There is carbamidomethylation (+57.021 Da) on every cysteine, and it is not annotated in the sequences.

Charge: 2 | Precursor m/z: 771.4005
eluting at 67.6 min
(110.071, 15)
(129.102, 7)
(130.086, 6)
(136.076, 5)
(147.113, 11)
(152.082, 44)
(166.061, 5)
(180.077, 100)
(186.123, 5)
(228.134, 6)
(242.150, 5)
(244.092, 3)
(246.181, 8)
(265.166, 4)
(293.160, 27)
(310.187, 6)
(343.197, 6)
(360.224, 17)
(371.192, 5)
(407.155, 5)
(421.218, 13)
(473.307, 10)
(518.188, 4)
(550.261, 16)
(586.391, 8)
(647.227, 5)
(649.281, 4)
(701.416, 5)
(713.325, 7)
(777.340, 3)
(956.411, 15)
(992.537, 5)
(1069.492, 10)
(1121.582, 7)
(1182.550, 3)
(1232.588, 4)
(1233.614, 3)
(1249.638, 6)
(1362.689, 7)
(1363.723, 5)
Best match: [Acetyl]-HLQEYQDLLNVK (99%)
Formula: C69H108N18O22; Mass error: -1.4 ppm; Explained intensity: 88%; Source protein: Glial fibrillary acidic protein (GFAP, P14136); Residues: 345-356; Residues whose order the peaks leave open: none
Assigned peaks:
(110.071, 15) immonium H
(129.102, 7) y(1)-H2O
(130.086, 6) y(1)-NH3
(136.076, 5) immonium Y
(147.113, 11) y(1)
(152.082, 44) a(1)
(166.061, 5) n/a
(180.077, 100) b(1)
(186.123, 5) n/a
(228.134, 6) LN internal
(242.150, 5) LQ internal
(244.092, 3) QD internal
(246.181, 8) y(2)
(265.166, 4) a(2)
(293.160, 27) b(2)
(310.187, 6) n/a
(343.197, 6) y(3)-NH3
(360.224, 17) y(3)
(371.192, 5) LQE internal
(407.155, 5) YQD internal
(421.218, 13) b(3)
(473.307, 10) y(4)
(518.188, 4) n/a
(550.261, 16) b(4)
(586.391, 8) y(5)
(647.227, 5) n/a
(649.281, 4) n/a
(701.416, 5) y(6)
(713.325, 7) b(5)
(777.340, 3) n/a
(956.411, 15) b(7)
(992.537, 5) y(8)
(1069.492, 10) b(8)
(1121.582, 7) y(9)
(1182.550, 3) n/a
(1232.588, 4) n/a
(1233.614, 3) n/a
(1249.638, 6) y(10)
(1362.689, 7) n/a
(1363.723, 5) n/a

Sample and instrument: organism=Homo sapiens. Conditions of this sample: clinical group: histologically normal; time: adult; material: spinal cord; extract: basic reversed-phase peptide fractionation; method: basic reversed-phase fractionation, LTQ Orbitrap Elite; fraction: 14. The peptides come from proteins digested with trypsin. Peptides were fragmented with HCD.